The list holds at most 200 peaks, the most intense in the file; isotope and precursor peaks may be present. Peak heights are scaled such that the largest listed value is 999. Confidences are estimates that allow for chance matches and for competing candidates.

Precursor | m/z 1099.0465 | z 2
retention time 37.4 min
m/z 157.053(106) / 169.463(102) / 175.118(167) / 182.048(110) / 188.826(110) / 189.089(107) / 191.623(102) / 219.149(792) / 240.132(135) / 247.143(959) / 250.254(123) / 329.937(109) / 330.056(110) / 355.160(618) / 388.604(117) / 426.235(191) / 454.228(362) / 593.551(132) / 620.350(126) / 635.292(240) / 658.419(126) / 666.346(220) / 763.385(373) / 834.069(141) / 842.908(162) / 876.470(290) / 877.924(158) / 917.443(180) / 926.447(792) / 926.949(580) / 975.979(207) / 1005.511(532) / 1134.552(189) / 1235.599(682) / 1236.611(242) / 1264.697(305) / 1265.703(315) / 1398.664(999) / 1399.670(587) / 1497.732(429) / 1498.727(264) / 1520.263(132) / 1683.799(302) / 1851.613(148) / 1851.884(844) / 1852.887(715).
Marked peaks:
- y11, 1398.664
- b2, 247.143
- y16, 1851.884
- y16^2, 926.447
- a2, 219.149
- y16 iso1, 1852.887
- y10, 1235.599
- internal PAGE, 355.160
- y11 iso1, 1399.670
- y16^2 iso1, 926.949
- y8, 1005.511
- y12, 1497.732
- y6, 763.385
- internal PAGEV, 454.228
- y14, 1683.799
- y7, 876.470
- y12 iso1, 1498.727
- y10 iso1, 1236.611
- y5, 635.292
- y17^2, 975.979
- y9, 1134.552
- y16-18^2, 917.443
- y1, 175.118
- y15^2, 877.924
Peptide: VFVPAGEVYTEEIKNSQMR
Estimated confidence: 99%
Other contenders: none in contention
Mods: none
Calculated mass: 2196.0885 Da
Protein match: Dihydrolipoamide acetyltransferase component of pyruvate dehydrogenase complex (Fjoh_1552, A5FJN7)
Organism: Flavobacterium johnsoniae
Stretches of unproven order: V1-F2, G6-E7, N15-M18

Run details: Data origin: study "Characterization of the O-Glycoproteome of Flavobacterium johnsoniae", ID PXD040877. Organism of origin: Flavobacterium johnsoniae UW101. Recorded for this sample: strain: UW101; extract: SDS-PAGE gel bands, trypsin digest. The enzyme used for digestion was trypsin. The spectra were recorded on Orbitrap Fusion Lumos.